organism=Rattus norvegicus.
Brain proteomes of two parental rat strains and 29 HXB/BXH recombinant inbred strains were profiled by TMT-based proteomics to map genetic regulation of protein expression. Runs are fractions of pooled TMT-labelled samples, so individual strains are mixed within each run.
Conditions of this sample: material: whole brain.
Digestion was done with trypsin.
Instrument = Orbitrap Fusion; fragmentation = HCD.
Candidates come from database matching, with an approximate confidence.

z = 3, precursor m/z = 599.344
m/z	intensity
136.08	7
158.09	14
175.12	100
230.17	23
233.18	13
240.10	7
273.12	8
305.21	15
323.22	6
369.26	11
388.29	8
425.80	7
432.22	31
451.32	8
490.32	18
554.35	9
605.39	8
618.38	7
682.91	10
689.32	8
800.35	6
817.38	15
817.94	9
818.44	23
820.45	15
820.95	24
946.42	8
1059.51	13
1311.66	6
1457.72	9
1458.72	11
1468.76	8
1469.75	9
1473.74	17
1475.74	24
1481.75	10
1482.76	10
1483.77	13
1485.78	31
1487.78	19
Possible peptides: {"(+304.21)-K(+304.21)LEQQEAADR": "firm"}
PTMs: a TMTpro tag on the N-terminus and a TMTpro tag on K1; Calculated monoisotopic mass: 1795.0085 Da; Backbone bonds with an ion: 7 of 9; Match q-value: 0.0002; Order taken from the database: A7-D9
Assignments:
136.08	7	none
158.09	14	y1-NH3+
175.12	100	y1+
230.17	23	none
233.18	13	none
240.10	7	none
273.12	8	y2-NH3+
305.21	15	tag ion
323.22	6	none
369.26	11	b1++
388.29	8	none
425.80	7	b2++
432.22	31	y4+
451.32	8	none
490.32	18	b3++
554.35	9	b4++
605.39	8	none
618.38	7	b5++
682.91	10	b6++
689.32	8	y6+
800.35	6	y7-NH3+
817.38	15	y7+
817.94	9	none
818.44	23	none
820.45	15	none
820.95	24	none
946.42	8	y8+
1059.51	13	y9+
1311.66	6	none
1457.72	9	none
1458.72	11	none
1468.76	8	none
1469.75	9	none
1473.74	17	none
1475.74	24	none
1481.75	10	none
1482.76	10	none
1483.77	13	none
1485.78	31	none
1487.78	19	none